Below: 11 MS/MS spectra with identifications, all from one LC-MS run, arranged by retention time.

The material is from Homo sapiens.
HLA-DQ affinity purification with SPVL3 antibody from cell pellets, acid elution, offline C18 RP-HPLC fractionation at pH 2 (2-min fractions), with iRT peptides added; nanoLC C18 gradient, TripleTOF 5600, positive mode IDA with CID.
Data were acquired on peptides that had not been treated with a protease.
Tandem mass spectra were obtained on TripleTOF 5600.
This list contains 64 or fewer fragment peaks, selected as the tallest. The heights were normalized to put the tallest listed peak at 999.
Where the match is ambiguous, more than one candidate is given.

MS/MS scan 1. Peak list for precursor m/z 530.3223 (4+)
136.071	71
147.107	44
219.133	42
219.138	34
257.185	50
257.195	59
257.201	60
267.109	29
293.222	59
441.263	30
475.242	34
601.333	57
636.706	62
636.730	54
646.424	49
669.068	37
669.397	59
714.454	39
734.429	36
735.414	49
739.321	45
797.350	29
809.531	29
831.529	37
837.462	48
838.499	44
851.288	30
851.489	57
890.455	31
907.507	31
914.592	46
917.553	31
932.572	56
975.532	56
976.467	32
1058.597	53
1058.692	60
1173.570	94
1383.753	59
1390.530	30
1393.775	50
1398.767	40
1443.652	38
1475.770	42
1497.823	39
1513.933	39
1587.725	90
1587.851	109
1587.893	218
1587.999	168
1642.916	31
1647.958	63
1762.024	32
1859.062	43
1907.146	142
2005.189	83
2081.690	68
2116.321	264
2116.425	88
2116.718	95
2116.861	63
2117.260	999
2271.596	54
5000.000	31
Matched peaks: 147.107: y1, 646.424: y6, 831.529: y8, 932.572: y9, 636.706: y17+++, 2005.189: y18, 669.068: y18+++, 601.333: b5, 714.454: b6, 851.489: b7, 1859.062: b17, 914.592: y9-H2O, 1642.916: b15-H2O, 669.397: y18+++ iso1
Sequences that fit:
- LPPRHLHVVHTGKTSVVIK	90%

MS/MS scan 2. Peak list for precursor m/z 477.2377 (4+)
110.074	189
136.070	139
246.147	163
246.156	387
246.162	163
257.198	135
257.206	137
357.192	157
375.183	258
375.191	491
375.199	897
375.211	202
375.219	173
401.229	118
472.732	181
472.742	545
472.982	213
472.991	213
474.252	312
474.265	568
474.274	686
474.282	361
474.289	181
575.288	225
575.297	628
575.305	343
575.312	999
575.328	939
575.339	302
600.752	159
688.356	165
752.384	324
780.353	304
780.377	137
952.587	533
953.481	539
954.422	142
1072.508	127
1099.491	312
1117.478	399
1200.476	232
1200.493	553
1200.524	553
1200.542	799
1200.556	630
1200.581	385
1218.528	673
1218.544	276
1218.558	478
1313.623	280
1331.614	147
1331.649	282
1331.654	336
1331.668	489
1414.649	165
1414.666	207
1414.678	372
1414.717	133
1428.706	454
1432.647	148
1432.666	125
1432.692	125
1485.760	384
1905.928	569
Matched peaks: 246.156: y2, 375.199: y3, 474.265: y4, 575.312: y5, 780.353: b6, 954.422: b8, 1117.478: b9, 1218.544: b10, 1331.614: b11, 1432.666: b12, 357.192: y3-H2O, 1099.491: b9-H2O, 1200.524: b10-H2O, 1313.623: b11-H2O, 1414.666: b12-H2O, 472.732: prec-H2O++++, 472.982: prec-NH3++++, 1905.928: prec, 110.074: imm(H), 472.991: prec-H2O++++ iso1
Sequences that fit:
- LDREEHSSYTLTVEAR	99%

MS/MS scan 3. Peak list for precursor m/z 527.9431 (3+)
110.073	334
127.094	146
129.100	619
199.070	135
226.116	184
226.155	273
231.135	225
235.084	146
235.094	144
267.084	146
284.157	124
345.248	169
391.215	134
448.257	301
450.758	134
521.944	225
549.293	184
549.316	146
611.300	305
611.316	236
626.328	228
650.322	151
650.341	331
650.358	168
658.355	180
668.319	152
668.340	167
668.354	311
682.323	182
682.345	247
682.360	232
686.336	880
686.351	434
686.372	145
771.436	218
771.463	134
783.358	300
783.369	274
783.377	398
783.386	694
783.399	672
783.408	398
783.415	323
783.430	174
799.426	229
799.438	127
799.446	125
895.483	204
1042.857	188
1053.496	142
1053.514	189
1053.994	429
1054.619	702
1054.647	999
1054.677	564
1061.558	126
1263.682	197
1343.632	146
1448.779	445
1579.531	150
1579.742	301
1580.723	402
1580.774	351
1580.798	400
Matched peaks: 235.094: y2, 611.300: y5, 682.345: y6, 783.386: y7, 650.341: y12++, 686.351: b7, 799.426: b8, 450.758: b9++, 1448.779: b14, 284.157: b6-H2O++, 668.340: b7-H2O, 391.215: b8-H2O++, 658.355: a7, 771.436: a8, 521.944: prec-H2O+++
Sequences that fit:
- GPQKSSTITAKFTTD	99%

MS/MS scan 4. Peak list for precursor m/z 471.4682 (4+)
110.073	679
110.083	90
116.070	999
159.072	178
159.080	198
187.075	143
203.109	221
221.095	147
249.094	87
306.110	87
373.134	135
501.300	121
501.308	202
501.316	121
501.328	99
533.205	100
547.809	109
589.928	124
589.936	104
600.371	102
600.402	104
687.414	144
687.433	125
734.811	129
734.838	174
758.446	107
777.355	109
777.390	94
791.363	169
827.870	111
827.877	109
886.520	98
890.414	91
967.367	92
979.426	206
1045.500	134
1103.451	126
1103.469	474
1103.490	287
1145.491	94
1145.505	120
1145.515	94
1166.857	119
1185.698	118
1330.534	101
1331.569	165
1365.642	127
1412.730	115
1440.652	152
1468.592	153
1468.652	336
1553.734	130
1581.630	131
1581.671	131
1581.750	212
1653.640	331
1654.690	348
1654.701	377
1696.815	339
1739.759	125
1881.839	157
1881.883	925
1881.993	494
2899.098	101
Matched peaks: 116.070: y1, 1696.815: y14, 187.075: b2, 967.367: b8, 1331.569: b11, 1468.652: b12, 734.811: b12++, 1654.701: b14, 827.870: b14++, 589.936: b15+++, 1103.490: y10-NH3, 159.080: a2, 1440.652: a12, 110.073: imm(H)
Sequences that fit:
- GEEQRYTCHVQHEGLP	90%

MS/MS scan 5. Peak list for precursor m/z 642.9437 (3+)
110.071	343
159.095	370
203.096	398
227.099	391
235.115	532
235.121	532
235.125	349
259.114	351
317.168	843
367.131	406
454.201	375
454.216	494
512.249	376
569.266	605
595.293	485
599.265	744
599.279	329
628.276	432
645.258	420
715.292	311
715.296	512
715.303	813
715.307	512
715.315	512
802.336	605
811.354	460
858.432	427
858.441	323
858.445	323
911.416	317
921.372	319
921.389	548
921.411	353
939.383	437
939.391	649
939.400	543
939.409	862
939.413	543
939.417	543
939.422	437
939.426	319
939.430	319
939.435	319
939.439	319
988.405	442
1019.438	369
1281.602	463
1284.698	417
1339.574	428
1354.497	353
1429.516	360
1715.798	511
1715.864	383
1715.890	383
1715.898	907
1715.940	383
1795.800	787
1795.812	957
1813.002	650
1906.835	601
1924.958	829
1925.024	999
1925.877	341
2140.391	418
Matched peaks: 454.201: y4, 628.276: y6, 715.303: y7, 802.336: y8, 988.405: y9, 512.249: b5, 599.265: b6, 811.354: b8, 939.409: b9, 921.389: b9-H2O, 911.416: a9, 110.071: imm(H)
Sequences that fit:
- TPSPESPDQWSSSSPHSN	90%

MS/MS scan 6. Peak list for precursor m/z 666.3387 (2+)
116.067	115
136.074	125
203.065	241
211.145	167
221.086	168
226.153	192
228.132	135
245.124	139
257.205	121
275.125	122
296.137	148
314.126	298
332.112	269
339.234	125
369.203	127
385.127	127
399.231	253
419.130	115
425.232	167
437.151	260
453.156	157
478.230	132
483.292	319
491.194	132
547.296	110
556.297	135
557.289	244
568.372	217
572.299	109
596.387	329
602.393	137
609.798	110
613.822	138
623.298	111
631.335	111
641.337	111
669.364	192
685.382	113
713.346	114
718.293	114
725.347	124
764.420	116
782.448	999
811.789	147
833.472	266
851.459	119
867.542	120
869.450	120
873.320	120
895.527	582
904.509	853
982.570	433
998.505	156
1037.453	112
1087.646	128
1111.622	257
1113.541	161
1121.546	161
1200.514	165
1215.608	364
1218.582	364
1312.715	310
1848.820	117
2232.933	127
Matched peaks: 437.151: y4, 1121.546: y11, 1218.582: y12, 609.798: y12++, 211.145: b2, 339.234: b3, 596.387: b6, 782.448: b8, 895.527: b9, 982.570: b10, 1111.622: b11, 556.297: b11++, 613.822: b12++, 203.065: y2-H2O, 332.112: y3-H2O, 419.130: y4-H2O, 718.293: y7-H2O, 764.420: b8-H2O, 547.296: b11-H2O++, 867.542: a9, 228.132: internal AVG, 399.231: internal VGEL, 483.292: internal PKSAV
Sequences that fit:
- IPKSAVGELSEDS	99%

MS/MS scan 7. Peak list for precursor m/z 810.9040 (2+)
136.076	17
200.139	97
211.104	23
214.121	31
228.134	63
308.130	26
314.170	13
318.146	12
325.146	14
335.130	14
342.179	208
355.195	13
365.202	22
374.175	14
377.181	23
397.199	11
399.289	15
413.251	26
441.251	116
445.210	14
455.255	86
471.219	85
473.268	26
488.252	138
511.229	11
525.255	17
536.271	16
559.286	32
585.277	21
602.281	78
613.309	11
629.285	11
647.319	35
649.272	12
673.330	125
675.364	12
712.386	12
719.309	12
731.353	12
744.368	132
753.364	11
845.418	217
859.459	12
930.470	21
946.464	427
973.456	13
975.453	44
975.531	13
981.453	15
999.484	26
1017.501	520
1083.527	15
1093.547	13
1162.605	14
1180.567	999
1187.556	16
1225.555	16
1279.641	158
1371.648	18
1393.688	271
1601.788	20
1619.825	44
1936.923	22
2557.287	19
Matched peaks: 488.252: y4, 673.330: y6, 744.368: y7, 845.418: y8, 946.464: y9, 1017.501: y10, 1180.567: y11, 1279.641: y12, 1393.688: y13, 228.134: b2, 342.179: b3, 441.251: b4, 374.175: y3-NH3, 471.219: y4-NH3, 585.277: y5-NH3, 999.484: y10-H2O, 930.470: b9-H2O, 200.139: a2, 413.251: a4, 214.121: internal NV, 377.181: internal NVY, 136.076: imm(Y)
Sequences that fit:
- NINVYATTAANPRES	99%

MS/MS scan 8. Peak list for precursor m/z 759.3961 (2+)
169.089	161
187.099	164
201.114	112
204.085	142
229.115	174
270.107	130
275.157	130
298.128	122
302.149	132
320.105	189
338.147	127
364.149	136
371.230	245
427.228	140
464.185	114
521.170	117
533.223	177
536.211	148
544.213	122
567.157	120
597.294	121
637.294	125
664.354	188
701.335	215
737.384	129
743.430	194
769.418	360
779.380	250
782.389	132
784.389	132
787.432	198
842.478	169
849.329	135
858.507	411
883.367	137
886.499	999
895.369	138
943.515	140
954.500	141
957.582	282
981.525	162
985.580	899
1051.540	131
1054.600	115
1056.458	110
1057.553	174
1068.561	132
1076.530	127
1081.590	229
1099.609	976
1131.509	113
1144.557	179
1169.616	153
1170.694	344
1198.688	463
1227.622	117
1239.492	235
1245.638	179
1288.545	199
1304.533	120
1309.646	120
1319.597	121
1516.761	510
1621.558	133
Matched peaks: 320.105: y3, 533.223: y5, 787.432: b7, 886.499: b8, 985.580: b9, 1099.609: b10, 1198.688: b11, 664.354: b12++, 769.418: b7-H2O, 1081.590: b10-H2O, 858.507: a8, 957.582: a9, 1170.694: a11
Sequences that fit:
- IVDRTTTVVNVEGD	90%

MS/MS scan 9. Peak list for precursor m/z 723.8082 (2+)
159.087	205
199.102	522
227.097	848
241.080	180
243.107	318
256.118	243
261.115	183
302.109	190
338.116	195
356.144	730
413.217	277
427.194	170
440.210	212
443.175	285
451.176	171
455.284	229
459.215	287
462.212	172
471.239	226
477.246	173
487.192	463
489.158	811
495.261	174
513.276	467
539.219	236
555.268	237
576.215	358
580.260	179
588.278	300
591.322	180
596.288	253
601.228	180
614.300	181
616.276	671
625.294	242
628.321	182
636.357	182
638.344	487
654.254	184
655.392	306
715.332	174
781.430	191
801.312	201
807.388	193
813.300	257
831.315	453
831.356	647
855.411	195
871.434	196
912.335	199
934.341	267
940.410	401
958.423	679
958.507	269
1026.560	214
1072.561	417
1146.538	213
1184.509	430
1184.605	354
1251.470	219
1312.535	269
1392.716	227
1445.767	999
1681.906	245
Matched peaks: 576.215: y5, 831.356: y8, 934.341: y9, 513.276: b6, 616.276: b7, 958.423: b11, 1184.509: b13, 813.300: y8-H2O, 495.261: b6-H2O, 940.410: b11-H2O, 588.278: a7, 356.144: internal PEE, 440.210: internal PSASP, 443.175: internal SPEE
Sequences that fit:
- GPTSGLCPSASPEED	90%

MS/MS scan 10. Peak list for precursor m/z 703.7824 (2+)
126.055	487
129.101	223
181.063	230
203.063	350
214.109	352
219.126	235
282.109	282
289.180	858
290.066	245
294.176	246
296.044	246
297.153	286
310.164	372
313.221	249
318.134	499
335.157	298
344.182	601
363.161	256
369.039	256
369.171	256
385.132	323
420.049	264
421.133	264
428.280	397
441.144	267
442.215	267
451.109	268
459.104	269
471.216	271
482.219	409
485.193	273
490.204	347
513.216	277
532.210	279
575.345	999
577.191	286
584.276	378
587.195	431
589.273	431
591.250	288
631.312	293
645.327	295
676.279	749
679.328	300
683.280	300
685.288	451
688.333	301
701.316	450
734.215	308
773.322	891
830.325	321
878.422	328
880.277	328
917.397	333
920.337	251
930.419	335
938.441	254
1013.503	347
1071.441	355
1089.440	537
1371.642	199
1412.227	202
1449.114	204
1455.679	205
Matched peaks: 318.134: y3, 421.133: y4, 676.279: y7, 773.322: y8, 830.325: y9, 917.397: y10, 203.063: b2, 490.204: b4, 1089.440: b11, 1071.441: b11-H2O
Sequences that fit:
- SDWTSGPPASCPSD	99%

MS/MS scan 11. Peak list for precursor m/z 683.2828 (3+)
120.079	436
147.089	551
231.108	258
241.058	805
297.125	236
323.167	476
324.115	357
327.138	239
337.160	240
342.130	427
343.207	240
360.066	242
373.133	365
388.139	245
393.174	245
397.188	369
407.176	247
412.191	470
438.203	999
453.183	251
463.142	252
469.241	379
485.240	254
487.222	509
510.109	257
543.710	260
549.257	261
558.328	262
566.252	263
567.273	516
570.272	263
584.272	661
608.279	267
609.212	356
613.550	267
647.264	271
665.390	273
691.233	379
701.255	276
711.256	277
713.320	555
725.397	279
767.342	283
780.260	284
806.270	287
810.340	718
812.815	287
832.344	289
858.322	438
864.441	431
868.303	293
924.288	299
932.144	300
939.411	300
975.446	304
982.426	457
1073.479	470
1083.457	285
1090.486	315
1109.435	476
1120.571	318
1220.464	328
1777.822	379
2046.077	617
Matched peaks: 487.222: y4, 584.272: y5, 713.320: y6, 388.139: b3, 373.133: y3-NH3, 566.252: y5-H2O, 939.411: y8-H2O, 858.322: b7-H2O, 1220.464: b10-H2O, 438.203: internal PPQD, 120.079: imm(F)
Sequences that fit:
- EEEEETETNFPEPPQDQ	90%